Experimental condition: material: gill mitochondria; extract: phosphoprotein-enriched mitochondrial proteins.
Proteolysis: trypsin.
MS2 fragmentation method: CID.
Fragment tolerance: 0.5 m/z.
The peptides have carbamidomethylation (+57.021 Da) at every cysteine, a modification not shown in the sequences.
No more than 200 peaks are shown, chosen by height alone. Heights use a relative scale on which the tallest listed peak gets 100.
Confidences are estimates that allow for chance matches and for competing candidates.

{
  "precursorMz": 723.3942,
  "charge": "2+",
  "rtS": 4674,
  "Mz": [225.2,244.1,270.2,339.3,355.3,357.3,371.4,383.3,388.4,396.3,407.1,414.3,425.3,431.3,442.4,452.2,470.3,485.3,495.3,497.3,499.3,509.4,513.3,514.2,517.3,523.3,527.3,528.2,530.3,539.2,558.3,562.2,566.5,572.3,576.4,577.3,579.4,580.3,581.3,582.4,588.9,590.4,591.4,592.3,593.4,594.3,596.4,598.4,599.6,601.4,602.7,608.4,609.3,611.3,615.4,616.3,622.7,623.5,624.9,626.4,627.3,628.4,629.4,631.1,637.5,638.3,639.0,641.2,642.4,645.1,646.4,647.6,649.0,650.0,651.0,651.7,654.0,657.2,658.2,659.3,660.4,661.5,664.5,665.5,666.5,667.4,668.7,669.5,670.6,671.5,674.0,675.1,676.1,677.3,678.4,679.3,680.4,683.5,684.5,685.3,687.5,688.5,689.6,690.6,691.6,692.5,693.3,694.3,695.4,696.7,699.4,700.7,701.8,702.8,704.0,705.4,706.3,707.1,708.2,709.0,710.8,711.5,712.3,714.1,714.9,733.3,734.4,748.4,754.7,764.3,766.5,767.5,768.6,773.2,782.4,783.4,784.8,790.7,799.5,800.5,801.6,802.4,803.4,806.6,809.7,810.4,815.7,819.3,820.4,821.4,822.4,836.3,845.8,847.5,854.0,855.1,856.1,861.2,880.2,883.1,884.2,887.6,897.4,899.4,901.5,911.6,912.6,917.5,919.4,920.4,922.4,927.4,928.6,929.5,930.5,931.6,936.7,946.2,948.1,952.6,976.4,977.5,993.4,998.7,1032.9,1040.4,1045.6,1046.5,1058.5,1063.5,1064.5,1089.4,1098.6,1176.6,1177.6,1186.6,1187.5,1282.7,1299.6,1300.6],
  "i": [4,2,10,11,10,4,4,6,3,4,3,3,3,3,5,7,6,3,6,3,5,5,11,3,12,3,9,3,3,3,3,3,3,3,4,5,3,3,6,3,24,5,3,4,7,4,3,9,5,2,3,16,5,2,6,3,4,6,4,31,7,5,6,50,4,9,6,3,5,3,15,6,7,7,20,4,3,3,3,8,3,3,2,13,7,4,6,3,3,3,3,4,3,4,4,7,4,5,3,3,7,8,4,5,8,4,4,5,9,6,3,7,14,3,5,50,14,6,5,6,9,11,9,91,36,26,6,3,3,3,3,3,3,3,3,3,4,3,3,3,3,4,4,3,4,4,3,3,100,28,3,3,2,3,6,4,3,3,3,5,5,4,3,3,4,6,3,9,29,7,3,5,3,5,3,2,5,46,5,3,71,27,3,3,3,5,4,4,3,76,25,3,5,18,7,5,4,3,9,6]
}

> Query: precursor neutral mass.
Taking the proton mass 1.00728 off the m/z and then multiplying by 2 gives 1444.774 Da.

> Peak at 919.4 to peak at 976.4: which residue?
Gap: 57.0 | Match: glycine (G) | Residue mass: 57.0

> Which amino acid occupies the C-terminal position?
Lysine (K)

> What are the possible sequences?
{"IGVLSGVSSEEQLK": "99%"}

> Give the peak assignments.
270.2: b3 | 355.3: a4 | 383.3: b4 | 452.2: b5-H2O | 470.3: b5 | 517.3: y4 | 527.3: b6 | 528.2: b6+i | 588.9: y11^2 | 598.4: a7 | 608.4: b7-H2O | 609.3: b7-H2O+i | 626.4: b7 | 627.3: b7+i | 638.3: y12^2 | 646.4: y5 | 695.4: b8-H2O | 714.1: precursor-H2O^2 | 733.3: y6 | 734.4: y6+i | 782.4: b9-H2O | 800.5: b9 | 820.4: y7 | 821.4: y7+i | 919.4: y8 | 920.4: y8+i | 929.5: b10 | 930.5: b10+i | 976.4: y9 | 977.5: y9+i | 1058.5: b11 | 1063.5: y10 | 1064.5: y10+i | 1176.6: y11 | 1177.6: y11+i | 1186.6: b12 | 1187.5: b12+i | 1282.7: b13-NH3 | 1299.6: b13 | 1300.6: b13+i